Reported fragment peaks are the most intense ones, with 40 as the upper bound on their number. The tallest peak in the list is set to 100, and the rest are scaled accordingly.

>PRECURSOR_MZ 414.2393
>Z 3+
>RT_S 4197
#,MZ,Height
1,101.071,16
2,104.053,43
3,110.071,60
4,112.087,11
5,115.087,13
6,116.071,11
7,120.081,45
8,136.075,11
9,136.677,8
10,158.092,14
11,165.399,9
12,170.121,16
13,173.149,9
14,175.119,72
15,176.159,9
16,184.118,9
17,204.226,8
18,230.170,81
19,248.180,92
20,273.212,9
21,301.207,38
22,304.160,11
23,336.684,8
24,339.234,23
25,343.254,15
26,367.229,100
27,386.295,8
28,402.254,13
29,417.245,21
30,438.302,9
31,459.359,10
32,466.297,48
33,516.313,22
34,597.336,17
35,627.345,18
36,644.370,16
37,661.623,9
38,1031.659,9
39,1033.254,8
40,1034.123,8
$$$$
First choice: (+229.16)-HVMQVLER
ID confidence: 0.99
Other candidates: n/a
Elemental formula: C51[13C]4H94N15[15N]O14S
Monoisotopic mass: 1239.6961 Da
Intensity explained: 62%
Protein's organism: Mus musculus
Measured neutral mass: 1239.696 Da
Peak identities:
  175.12 y1+
  304.16 y2+
  417.25 y3+
  516.31 y4+
  644.37 y5+
  367.23 b1+
  184.12 b1++
  466.30 b2+
  597.34 b3+
  158.09 y1-NH3+
  627.35 y5-NH3+
  339.23 a1+
  438.30 a2+
  101.07 imm. Q
  104.05 imm. M
  110.07 imm. H
  112.09 imm. R-NH3
  230.17 tag ion

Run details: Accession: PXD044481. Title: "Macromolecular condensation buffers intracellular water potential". The origin of the sample is Mus musculus. Recorded for this sample: material: primary lung fibroblasts; tmt channels: control, hypoosmotic, hyperosmotic, low temperature, high temperature (duplicates) mixed in one run. The enzyme used for digestion was trypsin. Instrument used: Q Exactive. Fragmentation used: HCD.